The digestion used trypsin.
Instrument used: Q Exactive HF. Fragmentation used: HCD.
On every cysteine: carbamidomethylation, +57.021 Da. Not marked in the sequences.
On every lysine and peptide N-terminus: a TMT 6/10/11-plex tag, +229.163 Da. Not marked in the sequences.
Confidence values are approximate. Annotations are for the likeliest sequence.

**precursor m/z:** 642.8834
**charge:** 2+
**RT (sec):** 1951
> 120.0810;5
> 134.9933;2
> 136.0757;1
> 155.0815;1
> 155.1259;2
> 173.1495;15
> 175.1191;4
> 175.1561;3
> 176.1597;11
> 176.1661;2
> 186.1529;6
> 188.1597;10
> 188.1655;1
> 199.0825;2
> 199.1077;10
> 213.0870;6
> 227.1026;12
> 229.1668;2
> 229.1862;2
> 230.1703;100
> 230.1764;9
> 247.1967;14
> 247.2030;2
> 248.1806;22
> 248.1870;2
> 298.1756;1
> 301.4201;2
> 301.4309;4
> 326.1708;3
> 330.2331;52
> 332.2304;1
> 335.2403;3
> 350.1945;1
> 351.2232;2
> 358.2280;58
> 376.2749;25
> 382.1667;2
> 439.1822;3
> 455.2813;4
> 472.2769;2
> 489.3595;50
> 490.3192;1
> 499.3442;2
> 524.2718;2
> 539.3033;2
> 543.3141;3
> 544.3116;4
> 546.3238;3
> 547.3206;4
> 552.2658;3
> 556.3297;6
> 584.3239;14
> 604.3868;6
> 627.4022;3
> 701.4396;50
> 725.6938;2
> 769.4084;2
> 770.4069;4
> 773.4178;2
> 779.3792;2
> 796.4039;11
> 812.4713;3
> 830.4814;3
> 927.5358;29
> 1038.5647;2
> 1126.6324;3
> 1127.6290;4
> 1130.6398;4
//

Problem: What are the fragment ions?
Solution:
- y1+, 376.2749
- y2+, 489.3595
- y3+, 604.3868
- y4+, 701.4396
- y4++, 351.2232
- y5+, 830.4814
- y6+, 927.5358
- b1+, 358.2280
- b2+, 455.2813
- b3+, 584.3239
- b5+, 796.4039
- y5-H2O+, 812.4713
- b5-NH3+, 779.3792
- a1+, 330.2331
- a3+, 556.3297
- int(PE-CO), 199.1077
- int(PD), 213.0870
- int(PE), 227.1026
- int(PDL), 326.1708
- int(PEPD), 439.1822
- int(PEPDL), 552.2658
- tag ion, 230.1703

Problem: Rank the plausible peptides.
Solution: QPEPDLK
Probability correct: 99%

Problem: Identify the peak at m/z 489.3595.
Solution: At m/z 489.3595: y2+, corresponding to the last 2 residues (LK), charge 1+.

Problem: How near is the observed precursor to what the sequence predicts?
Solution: Error +2.4 ppm vs. calculated m/z 642.8818.